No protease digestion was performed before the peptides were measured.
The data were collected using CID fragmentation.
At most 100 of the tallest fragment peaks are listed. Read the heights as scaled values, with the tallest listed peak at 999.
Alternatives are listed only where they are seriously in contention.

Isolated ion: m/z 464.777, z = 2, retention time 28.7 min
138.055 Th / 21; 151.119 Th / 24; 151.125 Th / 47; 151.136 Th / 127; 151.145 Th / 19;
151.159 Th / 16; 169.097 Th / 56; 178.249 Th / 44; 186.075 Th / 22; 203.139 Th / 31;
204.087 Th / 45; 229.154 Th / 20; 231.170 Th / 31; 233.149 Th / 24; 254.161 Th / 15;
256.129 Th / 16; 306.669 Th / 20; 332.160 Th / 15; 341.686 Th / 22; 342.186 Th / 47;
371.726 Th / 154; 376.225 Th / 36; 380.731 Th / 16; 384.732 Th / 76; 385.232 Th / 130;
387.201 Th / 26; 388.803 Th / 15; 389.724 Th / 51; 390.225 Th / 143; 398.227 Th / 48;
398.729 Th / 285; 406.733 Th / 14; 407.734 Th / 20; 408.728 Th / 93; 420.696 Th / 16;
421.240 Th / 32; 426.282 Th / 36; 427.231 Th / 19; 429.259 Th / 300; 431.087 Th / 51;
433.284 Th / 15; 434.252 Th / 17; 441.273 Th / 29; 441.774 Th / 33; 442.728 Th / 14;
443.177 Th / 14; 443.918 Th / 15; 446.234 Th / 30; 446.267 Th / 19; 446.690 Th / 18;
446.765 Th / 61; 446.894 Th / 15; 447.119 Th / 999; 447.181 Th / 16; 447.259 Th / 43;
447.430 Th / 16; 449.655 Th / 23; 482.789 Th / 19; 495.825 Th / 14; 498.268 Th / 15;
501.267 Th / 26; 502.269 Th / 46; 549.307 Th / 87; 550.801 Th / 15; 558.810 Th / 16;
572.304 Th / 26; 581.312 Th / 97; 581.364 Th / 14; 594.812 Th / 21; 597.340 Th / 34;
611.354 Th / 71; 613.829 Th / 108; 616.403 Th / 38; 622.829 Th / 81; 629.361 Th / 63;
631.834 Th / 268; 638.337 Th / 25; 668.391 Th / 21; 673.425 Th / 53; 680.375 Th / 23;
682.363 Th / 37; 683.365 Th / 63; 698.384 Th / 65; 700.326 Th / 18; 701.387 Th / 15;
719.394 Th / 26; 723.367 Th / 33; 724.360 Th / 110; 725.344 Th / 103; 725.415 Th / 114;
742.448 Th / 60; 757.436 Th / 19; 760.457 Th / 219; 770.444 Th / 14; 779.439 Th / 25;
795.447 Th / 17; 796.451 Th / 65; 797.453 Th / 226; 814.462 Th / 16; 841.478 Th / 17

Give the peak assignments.
231.170 [y2], 616.403 [y6], 673.425 [y7], 760.457 [y8], 380.731 [y8^2+], 429.259 [y9^2+], 169.097 [b2], 256.129 [b3], 498.268 [b6], 597.340 [b7], 698.384 [b8], 797.453 [b9], 742.448 [y8-18], 371.726 [y8-18^2+], 680.375 [b8-18], 779.439 [b9-18], 390.225 [b9-18^2+], 427.231 [int. PSGGK]

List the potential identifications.
1. APSGGKVTVL (confidence 0.99)

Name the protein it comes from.
Methylthioribose-1-phosphate isomerase (MRI1, Q9BV20), residues 156 to 165.

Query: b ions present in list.
b2, b3, b6, b7, b8 and b9.